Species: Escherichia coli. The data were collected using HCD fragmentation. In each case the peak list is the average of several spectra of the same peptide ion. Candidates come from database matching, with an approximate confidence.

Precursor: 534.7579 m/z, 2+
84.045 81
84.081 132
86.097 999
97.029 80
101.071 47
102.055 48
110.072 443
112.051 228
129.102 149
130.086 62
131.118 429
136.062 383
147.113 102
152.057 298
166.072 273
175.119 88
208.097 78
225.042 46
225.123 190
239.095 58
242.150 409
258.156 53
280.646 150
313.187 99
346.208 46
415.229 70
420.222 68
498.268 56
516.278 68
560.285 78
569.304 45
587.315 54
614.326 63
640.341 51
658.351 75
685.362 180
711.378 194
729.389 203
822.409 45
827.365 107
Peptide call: LQAAATS(ph)AQK
Reliability: moderate, 80%
Close rivals: LQAAAT(ph)SAQK (very weak, 15%)
The peaks do not settle the modification site.
Protein match: Phosphoglucomutase (pgm, P36938)
Species: Escherichia coli
Assignments for the leading candidate: 84.045: imm. Q-NH3, 84.081: imm. K-NH3, 86.097: imm. L/I, 101.071: imm. Q, 129.102: y(1)-H2O, 130.086: y(1)-NH3, 147.113: y(1), 225.123: b(2)-NH3, 242.150: b(2), 313.187: b(3), 346.208: y(3), 415.229: y(4)-H3PO4, 516.278: y(5)-H3PO4, 587.315: y(6)-H3PO4, 658.351: y(7)-H3PO4, 729.389: y(8)-H3PO4, 827.365: y(8)